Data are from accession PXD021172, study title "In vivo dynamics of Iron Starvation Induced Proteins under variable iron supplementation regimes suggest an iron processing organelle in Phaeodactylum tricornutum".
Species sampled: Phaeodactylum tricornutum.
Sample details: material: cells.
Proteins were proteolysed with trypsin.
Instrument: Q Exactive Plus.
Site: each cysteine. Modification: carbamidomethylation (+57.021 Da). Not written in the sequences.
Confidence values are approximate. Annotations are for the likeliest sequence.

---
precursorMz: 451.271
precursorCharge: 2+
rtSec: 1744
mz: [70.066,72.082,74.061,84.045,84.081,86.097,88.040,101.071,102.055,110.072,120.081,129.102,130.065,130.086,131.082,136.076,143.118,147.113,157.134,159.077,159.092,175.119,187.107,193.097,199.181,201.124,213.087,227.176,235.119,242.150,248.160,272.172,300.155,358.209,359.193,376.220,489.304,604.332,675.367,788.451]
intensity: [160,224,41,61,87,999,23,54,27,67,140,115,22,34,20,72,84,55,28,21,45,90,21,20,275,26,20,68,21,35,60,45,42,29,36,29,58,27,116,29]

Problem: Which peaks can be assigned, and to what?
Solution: 147.113 y1; 248.160 y2; 376.220 y3; 489.304 y4; 604.332 y5; 675.367 y6; 788.451 y7; 227.176 b2; 129.102 y1-H2O; 130.086 y1-NH3; 358.209 y3-H2O; 359.193 y3-NH3; 199.181 a2; 242.150 internal IQ; 300.155 internal LAD; 74.061 immonium T; 84.045 immonium Q-NH3; 84.081 immonium K-NH3; 86.097 immonium L/I; 88.040 immonium D; 101.071 immonium Q

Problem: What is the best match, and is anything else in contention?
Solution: LLADIQTK, probability 0.99

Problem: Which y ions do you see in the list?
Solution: y1, y2, y3, y4, y5, y6 and y7.